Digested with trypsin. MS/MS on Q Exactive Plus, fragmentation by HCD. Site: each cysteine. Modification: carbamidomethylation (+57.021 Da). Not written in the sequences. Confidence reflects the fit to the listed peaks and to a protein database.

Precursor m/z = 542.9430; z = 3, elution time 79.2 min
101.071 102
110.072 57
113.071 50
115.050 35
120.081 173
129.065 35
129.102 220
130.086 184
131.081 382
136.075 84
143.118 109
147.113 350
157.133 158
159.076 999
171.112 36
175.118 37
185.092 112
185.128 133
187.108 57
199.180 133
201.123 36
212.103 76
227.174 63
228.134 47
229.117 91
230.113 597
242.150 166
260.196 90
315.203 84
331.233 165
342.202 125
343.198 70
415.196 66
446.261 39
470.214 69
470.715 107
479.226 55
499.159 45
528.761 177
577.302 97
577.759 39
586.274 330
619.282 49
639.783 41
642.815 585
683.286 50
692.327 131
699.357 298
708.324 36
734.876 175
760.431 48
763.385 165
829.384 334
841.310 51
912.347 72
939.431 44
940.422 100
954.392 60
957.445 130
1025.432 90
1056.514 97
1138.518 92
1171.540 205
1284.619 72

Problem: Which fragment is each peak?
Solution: 147.11 y1 | 260.20 y2 | 331.23 y3 | 446.26 y4 | 577.30 y5 | 692.33 y6 | 829.38 y7 | 415.20 y7^2 | 957.45 y8 | 479.23 y8^2 | 1056.51 y9 | 528.76 y9^2 | 1171.54 y10 | 586.27 y10^2 | 1284.62 y11 | 642.82 y11^2 | 699.36 y12^2 | 734.88 y13^2 | 763.39 y14^2 | 159.08 b2 | 230.11 b3 | 343.20 b4 | 129.10 y1-H2O | 130.09 y1-NH3 | 939.43 y8-H2O | 940.42 y8-NH3 | 470.72 y8-NH3^2 | 577.76 y10-NH3^2 | 212.10 b3-H2O | 131.08 a2 | 315.20 a4 | 129.07 internal-GA | 157.13 internal-AL-CO | 185.13 internal-AL | 199.18 internal-LL-CO | 201.12 internal-LD-CO | 227.17 internal-LL | 228.13 internal-VQ | 229.12 internal-LD | 242.15 internal-GAL | 342.20 internal-LLD | 499.16 internal-HDMD | 101.07 imm. Q | 110.07 imm. H

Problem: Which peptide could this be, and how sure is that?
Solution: TGALLDVQHDMDALK (confidence 99%)

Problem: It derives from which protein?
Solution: threonine synthase (AXG93_4031s1270, A0A176WG16), residues 144 to 158; it is shared, with other genes numbering 1.

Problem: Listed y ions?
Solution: y1, y2, y3, y4, y5, y6, y7, y8, y9, y10, y11, y12, y13 and y14.

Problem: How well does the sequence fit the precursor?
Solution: The calculated m/z equals 542.9434; accordingly, the error equals -0.7 ppm.

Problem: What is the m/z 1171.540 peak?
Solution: Peak m/z 1171.540 -> y10: the last 10 residues (DVQHDMDALK), charge 1+.